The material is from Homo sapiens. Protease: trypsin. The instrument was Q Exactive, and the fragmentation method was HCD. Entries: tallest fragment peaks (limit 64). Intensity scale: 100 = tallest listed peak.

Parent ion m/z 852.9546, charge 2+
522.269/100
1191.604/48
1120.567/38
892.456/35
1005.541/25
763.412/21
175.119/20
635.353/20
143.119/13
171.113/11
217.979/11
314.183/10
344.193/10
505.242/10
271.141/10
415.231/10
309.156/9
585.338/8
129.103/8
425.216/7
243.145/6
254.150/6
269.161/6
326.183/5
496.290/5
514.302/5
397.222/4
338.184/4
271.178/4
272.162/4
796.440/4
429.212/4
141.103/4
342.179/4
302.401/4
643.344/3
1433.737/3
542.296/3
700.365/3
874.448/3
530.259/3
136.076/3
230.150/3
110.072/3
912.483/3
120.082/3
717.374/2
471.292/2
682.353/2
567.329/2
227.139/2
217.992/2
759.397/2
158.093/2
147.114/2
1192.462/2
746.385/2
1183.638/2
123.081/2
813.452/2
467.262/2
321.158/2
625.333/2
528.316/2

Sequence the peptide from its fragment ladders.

The precursor is at m/z 852.9546, its charge is 2+, and its neutral mass is 1703.895 Da.

Series: y; read from: C-terminus; start: water plus a proton (19.018):
y1 175.119: +156.101 = R
y2 338.184: +163.065 = Y
y3 425.216: +87.032 = S
y4 522.269: +97.053 = P
y5 635.353: +113.084 = L/I
y6 763.412: +128.059 = Q
y7 892.456: +129.044 = E
y8 1005.541: +113.085 = L/I
y9 1120.567: +115.026 = D
y10 1191.604: +71.037 = A
y? 1433.737: +242.133 = tentatively E + L/I, or K + N, order unknown
Taking the last y ion from MH+ leaves 271.16 = an unread stretch

The b series is read from the N-terminus and starts from a proton (1.007):
b2 171.113: +170.106 = tentatively A + V, or G + L/I, order unknown
b3 272.162: +101.049 = T
b? 514.302: +242.140 = tentatively E + L/I, or K + N, order unknown
b? 585.338: +71.036 = A
b? 700.365: +115.027 = D
b? 813.452: +113.087 = L/I
b? 1183.638: +370.186 = an unread stretch

Sequence with mass gaps: {170.106}T{242.140}ADLEQLPSYR. Leu and Ile weigh the same, so both are written L.

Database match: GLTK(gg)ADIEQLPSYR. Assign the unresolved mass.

170.106 Da is GL, whose residues add up to 170.106.
242.140 Da is K(gg), whose residues add up to 242.138.
Whole peptide: calculated 1703.884 Da, measured 1703.895.

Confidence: confident
Peak assignments:
522.269	y4
1191.604	y10
1120.567	y9
892.456	y7
1005.541	y8
763.412	y6
175.119	y1
635.353	y5
143.119	a2
171.113	b2
314.183	K(gg)A internal
344.193	TK(gg) internal
505.242	y4-17
415.231	TK(gg)A internal
585.338	b5
425.216	y3
254.150	b3-18
326.183	TK(gg)-18 internal
496.290	b4-18
514.302	b4
397.222	TK(gg)A-18 internal
338.184	y2
272.162	b3
429.212	K(gg)AD internal
1433.737	y11
542.296	K(gg)ADI internal
700.365	b6
874.448	y7-18
530.259	TK(gg)AD internal
136.076	imm Y
717.374	y11^2
682.353	b6-18
567.329	b5-18
158.093	y1-17
746.385	y6-17
1183.638	b10
813.452	b7
321.158	y2-17
528.316	LTK(gg)A internal